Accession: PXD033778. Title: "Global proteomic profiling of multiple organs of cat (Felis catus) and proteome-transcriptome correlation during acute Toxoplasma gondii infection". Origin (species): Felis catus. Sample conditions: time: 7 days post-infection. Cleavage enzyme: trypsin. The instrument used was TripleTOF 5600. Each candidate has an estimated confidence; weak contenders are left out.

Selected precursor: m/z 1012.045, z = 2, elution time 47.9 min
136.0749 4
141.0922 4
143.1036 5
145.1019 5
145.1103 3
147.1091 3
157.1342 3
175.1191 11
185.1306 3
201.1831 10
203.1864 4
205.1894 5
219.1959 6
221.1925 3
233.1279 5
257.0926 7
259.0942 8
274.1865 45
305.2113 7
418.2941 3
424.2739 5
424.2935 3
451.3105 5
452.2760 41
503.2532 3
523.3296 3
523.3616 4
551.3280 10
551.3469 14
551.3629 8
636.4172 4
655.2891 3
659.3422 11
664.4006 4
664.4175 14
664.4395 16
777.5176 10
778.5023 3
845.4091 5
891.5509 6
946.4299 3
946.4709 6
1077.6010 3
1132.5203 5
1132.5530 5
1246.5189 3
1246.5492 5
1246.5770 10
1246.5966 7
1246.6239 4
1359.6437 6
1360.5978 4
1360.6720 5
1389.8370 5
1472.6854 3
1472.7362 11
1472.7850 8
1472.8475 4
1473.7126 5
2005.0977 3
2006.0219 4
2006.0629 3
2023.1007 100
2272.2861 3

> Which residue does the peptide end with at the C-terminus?
Arginine, symbol R.

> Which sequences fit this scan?
[iTRAQ8plex]-FVLINWTGEGVNDVR
Est. probability: 99%

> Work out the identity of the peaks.
- y1+, 175.1191
- y2+, 274.1865
- cleaved tag, 305.2113
- a1+, 424.2935
- b1+, 452.2760
- y4+, 503.2532
- a2+, 523.3616
- b2+, 551.3469
- y6+, 659.3422
- b3+, 664.4395
- b4+, 777.5176
- y8+, 845.4091
- b5+, 891.5509
- y9+, 946.4709
- y10+, 1132.5530
- y11+, 1246.5770
- y12+, 1359.6437
- y13+, 1472.7362

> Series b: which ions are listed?
b1, b2, b3, b4 and b5.

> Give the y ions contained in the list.
y1, y2, y4, y6, y8, y9, y10, y11, y12 and y13.

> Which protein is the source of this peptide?
Drebrin like (A0ABI7X7M6), residues 168 to 182; it is shared, with other genes numbering 6.